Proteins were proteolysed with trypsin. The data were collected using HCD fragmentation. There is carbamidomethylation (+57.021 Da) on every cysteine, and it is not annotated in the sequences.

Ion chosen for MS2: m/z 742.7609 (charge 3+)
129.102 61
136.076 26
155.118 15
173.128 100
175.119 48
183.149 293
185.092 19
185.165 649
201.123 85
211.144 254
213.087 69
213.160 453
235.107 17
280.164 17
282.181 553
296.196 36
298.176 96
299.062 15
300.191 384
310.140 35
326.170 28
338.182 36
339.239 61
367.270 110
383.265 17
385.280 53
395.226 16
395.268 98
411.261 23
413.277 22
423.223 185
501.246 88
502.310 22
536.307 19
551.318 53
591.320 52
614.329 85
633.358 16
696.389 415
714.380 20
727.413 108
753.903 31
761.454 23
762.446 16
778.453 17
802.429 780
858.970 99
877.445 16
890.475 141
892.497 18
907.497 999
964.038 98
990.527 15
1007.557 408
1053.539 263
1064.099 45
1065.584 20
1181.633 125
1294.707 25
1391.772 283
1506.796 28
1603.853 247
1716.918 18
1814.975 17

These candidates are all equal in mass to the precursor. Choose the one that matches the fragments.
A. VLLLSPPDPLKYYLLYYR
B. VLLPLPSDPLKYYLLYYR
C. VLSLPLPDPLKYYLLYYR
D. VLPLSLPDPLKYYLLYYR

Select C (VLSLPLPDPLKYYLLYYR).

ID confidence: 0.99
Identified fragments:
136.076	imm Y
173.128	internal LS-CO
175.119	y1
183.149	internal LP-CO
185.092	internal PD-CO
185.165	a2
201.123	internal LS
211.144	internal LP
213.087	internal PD
213.160	b2
280.164	internal SLP-H2O
282.181	b3-H2O
298.176	internal SLP
300.191	b3
310.140	internal PDP
326.170	internal LPD
338.182	y2
339.239	internal PLK
385.280	a4
395.268	b4-H2O
411.261	internal LSLP
413.277	b4
423.223	internal PLPD
501.246	y3
551.318	internal PDPLK
591.320	y8(2+)
614.329	y4
633.358	internal PLPDPL
696.389	y10(2+)
714.380	internal PDPLKY
727.413	y5
753.903	y11(2+)
778.453	internal PLKYYL
802.429	y12(2+)
858.970	y13(2+)
890.475	y6
907.497	y14(2+)
964.038	y15(2+)
1007.557	y16(2+)
1053.539	y7
1064.099	y17(2+)
1181.633	y8
1294.707	y9
1391.772	y10
1506.796	y11
1603.853	y12